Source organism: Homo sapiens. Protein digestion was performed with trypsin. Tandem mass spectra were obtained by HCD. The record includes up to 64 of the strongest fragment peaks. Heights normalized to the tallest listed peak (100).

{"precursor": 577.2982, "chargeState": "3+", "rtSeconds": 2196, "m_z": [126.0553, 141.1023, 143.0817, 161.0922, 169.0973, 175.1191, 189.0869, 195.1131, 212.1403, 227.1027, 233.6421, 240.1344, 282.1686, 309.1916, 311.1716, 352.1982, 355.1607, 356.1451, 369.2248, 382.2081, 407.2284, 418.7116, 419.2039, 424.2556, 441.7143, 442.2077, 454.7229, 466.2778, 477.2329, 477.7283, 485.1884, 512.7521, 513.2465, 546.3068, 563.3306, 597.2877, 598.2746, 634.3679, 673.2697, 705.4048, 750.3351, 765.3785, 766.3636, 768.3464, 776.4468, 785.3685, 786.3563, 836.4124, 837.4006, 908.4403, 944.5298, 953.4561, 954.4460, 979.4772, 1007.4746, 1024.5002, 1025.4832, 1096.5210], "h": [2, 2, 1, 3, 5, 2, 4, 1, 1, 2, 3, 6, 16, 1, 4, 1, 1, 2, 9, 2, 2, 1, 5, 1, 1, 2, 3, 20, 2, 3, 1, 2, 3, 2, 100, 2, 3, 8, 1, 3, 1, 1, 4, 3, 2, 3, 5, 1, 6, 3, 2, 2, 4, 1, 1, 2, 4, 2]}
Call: TSPEQ[Deamidated]ELPAAAAPPPPR - confident, 99%
Elemental formula: C76H120N20O26
Calculated mass: 1728.8683 Da
Mass error: +2.6 ppm
Intensity explained: 80%
Bonds covered: 10 of 16
Protein match: Sodium- and chloride-dependent glycine transporter 2 (SLC6A5, Q9Y345)
Protein positions: 34-50
Observed mass: 1728.873 Da
Residues whose order the peaks leave open: T1-S2, P3-E6, P8-A9
Annotated peaks:
| m/z | ion |
|---|---|
| 563.3306 | y5 |
| 466.2778 | y4 |
| 282.1686 | y5++ |
| 369.2248 | y3 |
| 634.3679 | y6 |
| 240.1344 | internal-PAA |
| 169.0973 | internal-PA |
| 786.3563 | b7 |
| 954.4460 | b9 |
| 1025.4832 | b10 |
| 311.1716 | internal-PAAA |
| 189.0869 | b2 |
| 705.4048 | y7 |
| 768.3464 | b7-H2O |
| 598.2746 | internal-PEQ[Deamidated]EL |
| 233.6421 | y4++ |
| 161.0922 | a2 |
| 382.2081 | internal-PAAAA |
| 141.1023 | internal-PA-CO |
| 356.1451 | internal-PEQ[Deamidated] |
| 227.1027 | internal-PE |
| 546.3068 | y5-NH3 |
| 1096.5210 | b11 |
| 175.1191 | y1 |
| 776.4468 | y8 |
| 944.5298 | y10 |
| 143.0817 | internal-AA |
| 673.2697 | b6 |
| 352.1982 | y3-NH3 |
| 1007.4746 | b10-H2O |
| 195.1131 | internal-PP |
| 485.1884 | internal-PEQ[Deamidated]E |